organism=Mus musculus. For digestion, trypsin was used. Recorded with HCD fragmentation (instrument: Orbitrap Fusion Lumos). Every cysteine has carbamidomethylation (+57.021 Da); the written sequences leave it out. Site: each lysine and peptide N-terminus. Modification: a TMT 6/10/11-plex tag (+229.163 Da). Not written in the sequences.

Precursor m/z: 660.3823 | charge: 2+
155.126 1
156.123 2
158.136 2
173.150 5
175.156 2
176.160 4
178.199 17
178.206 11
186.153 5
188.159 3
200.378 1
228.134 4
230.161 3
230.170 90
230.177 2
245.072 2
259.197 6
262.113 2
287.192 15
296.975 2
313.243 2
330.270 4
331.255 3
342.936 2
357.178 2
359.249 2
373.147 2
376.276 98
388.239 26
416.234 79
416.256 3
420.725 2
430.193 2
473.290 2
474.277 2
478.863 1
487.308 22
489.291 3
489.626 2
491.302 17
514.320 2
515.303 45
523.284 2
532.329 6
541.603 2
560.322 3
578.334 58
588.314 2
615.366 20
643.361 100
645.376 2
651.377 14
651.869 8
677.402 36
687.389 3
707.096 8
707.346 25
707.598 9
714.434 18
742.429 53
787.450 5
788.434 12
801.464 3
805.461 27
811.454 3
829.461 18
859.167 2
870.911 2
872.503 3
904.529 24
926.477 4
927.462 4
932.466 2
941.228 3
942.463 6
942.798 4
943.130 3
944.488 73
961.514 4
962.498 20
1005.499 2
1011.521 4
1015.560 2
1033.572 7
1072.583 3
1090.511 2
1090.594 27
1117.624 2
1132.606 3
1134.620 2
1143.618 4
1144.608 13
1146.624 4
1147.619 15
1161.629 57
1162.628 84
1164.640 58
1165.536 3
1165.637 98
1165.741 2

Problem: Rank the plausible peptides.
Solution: GEVQVSDK
Match confidence: firm, 99%

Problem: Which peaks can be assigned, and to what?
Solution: 228.13: internal VQ, 230.17: tag ion, 259.20: a1, 287.19: b1, 357.18: internal EVQ, 359.25: y1-NH3, 376.28: y1, 388.24: a2, 416.23: b2, 430.19: internal QVSD, 473.29: y2-H2O, 474.28: y2-NH3, 487.31: a3, 491.30: y2, 515.30: b3, 560.32: y3-H2O, 578.33: y3, 615.37: a4, 643.36: b4, 651.38: precursor-H2O^2, 651.87: precursor-NH3^2, 677.40: y4, 714.43: a5, 742.43: b5, 787.45: y5-H2O, 788.43: y5-NH3, 801.46: a6, 805.46: y5, 811.45: b6-H2O, 829.46: b6, 904.53: y6, 926.48: b7-H2O, 927.46: b7-NH3, 944.49: b7, 1015.56: y7-H2O, 1033.57: y7